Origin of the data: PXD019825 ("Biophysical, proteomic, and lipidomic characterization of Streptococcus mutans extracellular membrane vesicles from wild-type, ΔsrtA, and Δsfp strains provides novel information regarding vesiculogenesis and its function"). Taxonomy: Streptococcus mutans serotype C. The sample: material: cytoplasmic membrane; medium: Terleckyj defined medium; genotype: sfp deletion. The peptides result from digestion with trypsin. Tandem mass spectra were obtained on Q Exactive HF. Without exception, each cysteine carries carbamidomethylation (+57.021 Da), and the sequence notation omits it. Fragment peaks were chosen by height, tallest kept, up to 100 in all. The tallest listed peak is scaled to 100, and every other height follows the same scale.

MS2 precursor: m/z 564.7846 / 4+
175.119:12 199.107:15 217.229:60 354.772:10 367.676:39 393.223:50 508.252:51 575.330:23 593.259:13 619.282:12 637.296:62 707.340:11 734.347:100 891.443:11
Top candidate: GFKEILEGKYDELPEDAFR
Match probability: 0.90
Calculated monoisotopic mass: 2255.1110 Da
Precursor mass error: -0.8 ppm
Matched intensity: 70%
Protein match: ATP synthase subunit beta (atpD, P95789)
Location: 433-451
Order not fixed by the main ion series: G1-L13, A17-F18
Ion assignments: 175.119 -> y1; 367.676 -> y6++; 393.223 -> y3; 508.252 -> y4; 619.282 -> y5-H2O; 637.296 -> y5; 734.347 -> y6